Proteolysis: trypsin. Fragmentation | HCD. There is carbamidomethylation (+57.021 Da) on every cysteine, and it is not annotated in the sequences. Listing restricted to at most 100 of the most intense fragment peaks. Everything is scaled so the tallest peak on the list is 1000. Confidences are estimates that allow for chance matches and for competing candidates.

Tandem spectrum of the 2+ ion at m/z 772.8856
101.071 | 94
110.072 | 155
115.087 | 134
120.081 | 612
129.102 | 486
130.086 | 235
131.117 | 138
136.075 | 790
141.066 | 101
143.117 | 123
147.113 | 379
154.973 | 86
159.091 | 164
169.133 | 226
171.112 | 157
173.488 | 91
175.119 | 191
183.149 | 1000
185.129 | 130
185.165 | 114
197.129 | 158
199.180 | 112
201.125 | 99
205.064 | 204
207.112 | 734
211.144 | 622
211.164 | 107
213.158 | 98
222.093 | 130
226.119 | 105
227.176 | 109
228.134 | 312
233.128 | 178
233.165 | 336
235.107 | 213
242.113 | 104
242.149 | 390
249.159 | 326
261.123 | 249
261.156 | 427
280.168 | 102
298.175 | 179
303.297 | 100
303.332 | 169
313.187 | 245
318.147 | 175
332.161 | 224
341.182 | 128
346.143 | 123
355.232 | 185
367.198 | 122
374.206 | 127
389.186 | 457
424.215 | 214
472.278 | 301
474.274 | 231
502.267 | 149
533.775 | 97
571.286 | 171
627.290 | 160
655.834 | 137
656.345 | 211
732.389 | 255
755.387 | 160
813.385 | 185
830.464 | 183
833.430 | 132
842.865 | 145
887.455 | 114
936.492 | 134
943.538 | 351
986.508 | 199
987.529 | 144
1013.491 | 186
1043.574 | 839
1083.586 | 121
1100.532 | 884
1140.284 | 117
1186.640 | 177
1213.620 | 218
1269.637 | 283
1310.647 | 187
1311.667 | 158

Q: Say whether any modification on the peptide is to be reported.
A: No.

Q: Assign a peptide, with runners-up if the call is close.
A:
1. SFPLSSLNQFYNK	strong, 90%

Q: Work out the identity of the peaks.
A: 147.113: y1, 261.156: y2, 424.215: y3, 571.286: y4, 813.385: y6, 1013.491: y8, 1100.532: y9, 1213.620: y10, 655.834: y11 2+, 235.107: b2, 332.161: b3, 732.389: b7, 129.102: y1-H2O, 130.086: y1-NH3, 207.112: a2, 298.175: PLS internal, 101.071: immonium Q, 120.081: immonium F, 136.075: immonium Y

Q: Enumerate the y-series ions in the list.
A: y1, y2, y3, y4, y6, y8, y9, y10 and y11.

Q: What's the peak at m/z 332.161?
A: Identity of m/z 332.161: b3 - the first 3 residues (SFP), charge 1+.

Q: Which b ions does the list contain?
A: b2, b3 and b7.

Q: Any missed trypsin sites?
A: No, none.